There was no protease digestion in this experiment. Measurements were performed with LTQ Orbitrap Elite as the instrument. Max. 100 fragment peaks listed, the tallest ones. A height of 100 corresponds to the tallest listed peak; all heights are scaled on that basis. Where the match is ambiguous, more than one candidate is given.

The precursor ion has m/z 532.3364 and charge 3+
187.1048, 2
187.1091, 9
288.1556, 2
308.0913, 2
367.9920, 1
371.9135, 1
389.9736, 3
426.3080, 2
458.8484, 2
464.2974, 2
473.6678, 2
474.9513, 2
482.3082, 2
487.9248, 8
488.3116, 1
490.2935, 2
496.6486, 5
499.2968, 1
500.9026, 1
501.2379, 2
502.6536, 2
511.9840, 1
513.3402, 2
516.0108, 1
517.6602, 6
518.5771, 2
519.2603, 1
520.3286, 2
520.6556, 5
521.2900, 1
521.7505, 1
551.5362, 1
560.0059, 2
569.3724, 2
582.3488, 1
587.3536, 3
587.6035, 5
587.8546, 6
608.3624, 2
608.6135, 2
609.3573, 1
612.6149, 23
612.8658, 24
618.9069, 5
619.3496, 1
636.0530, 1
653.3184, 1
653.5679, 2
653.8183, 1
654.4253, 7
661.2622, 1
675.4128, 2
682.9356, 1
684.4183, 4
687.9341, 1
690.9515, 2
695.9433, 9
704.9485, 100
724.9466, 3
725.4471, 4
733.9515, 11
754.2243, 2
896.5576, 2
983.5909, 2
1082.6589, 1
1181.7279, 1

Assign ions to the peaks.
187.1091 (y2), 288.1556 (y3), 1082.6589 (y11), 684.4183 (y14 2+), 733.9515 (y15 2+), 426.3080 (b4), 513.3402 (b5), 569.3724 (b11 2+), 618.9069 (b12 2+), 654.4253 (b13 2+), 704.9485 (b14 2+), 675.4128 (y14-H2O 2+), 724.9466 (y15-H2O 2+), 695.9433 (b14-H2O 2+), 725.4471 (y15-H2O 2+ 13C)

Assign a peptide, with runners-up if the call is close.
- KVVVSPTKKVAVATPA, probability 0.99

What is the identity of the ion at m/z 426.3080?
m/z 426.3080: b4, the first 4 residues (KVVV), charge 1+.

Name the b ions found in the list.
b4, b5, b11, b12, b13 and b14.

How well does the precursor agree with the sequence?
+3.5 ppm, based on a calculated m/z of 532.3345.